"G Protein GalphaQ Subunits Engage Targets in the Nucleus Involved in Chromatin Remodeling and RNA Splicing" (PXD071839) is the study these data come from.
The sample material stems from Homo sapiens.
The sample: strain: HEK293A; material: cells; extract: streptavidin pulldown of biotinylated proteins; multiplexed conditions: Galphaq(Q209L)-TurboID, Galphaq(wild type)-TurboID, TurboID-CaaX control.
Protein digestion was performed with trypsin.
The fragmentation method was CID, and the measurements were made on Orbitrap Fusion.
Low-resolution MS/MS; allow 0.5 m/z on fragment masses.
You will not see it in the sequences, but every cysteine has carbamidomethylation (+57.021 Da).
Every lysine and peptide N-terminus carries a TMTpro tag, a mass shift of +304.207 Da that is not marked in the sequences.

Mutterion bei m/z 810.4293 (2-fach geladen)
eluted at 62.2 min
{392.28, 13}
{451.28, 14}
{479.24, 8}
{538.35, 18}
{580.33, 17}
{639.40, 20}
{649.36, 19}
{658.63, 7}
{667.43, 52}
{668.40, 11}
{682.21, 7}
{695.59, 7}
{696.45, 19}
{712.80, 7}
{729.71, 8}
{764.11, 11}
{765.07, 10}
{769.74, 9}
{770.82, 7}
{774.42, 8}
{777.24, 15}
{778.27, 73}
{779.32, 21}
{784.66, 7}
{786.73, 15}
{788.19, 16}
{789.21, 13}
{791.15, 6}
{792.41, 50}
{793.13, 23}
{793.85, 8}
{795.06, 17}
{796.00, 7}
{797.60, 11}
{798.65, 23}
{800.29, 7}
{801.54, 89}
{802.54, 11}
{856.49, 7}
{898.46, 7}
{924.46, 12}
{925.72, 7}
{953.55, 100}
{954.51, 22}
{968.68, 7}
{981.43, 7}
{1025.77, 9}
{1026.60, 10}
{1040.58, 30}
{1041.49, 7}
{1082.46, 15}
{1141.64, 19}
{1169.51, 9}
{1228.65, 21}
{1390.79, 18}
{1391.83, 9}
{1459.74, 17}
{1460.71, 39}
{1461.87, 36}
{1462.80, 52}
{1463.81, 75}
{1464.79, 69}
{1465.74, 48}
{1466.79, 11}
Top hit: SSTSPCGTSK
Probability correct: 99%
Alternatives: nothing close
PTMs: only the fixed ones
Elemental formula: C54[13C]14H116N14[15N]4O24S
Theoretical neutral mass: 1618.8482 Da
Error: -2.5 ppm
Intensity explained: 39%
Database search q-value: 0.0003
Source protein: Nuclear receptor corepressor 1 (NCOR1, O75376)
Protein positions: 989-998
Order taken from the database: none
What each peak is: 392.28 b1 | 451.28 a2 or y1 | 479.24 b2 | 538.35 y2 | 580.33 b3 | 639.40 y3 | 649.36 b4-H2O | 667.43 b4 | 668.40 b4 isotope | 696.45 y4 | 801.54 p-H2O(2+) | 856.49 y5 | 924.46 b6 | 953.55 y6 | 954.51 y6 isotope | 981.43 b7 | 1040.58 y7 | 1041.49 y7 isotope | 1082.46 b8 | 1141.64 y8 | 1169.51 b9 | 1228.65 y9